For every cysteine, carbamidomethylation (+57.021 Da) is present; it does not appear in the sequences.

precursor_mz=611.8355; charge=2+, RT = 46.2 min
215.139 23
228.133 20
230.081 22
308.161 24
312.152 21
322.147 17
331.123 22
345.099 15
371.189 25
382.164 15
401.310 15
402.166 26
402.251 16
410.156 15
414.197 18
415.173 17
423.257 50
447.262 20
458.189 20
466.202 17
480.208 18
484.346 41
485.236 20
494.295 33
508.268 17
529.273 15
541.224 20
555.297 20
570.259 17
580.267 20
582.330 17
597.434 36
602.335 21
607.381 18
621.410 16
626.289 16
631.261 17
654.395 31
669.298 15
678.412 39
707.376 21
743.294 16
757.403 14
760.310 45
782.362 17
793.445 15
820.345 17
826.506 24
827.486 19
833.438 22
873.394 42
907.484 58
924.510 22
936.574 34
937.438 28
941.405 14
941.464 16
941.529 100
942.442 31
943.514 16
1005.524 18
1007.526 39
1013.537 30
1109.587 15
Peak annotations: y8 (907.48) | y3 (423.26) | y6 (678.41) | y4 (494.30) | b2 (215.14) | y10++ (555.30) | y5 (607.38) | y7 (793.45) | y10 (1109.59)
Best match: LTTNDALAYLK (prob. 0.99)
Molecular formula: C55H91N13O18 | Calculated mass: 1221.6605 Da | Bond coverage: 8 of 10 | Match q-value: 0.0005 | Measured neutral mass: 1221.656 Da

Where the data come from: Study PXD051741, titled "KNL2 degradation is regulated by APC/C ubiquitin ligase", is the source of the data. The sample was prepared from Arabidopsis thaliana. Conditions of this sample: extract: IgG bead affinity purification, in-gel tryptic digest. Enzyme used for proteolysis: trypsin. The instrument used was maXis.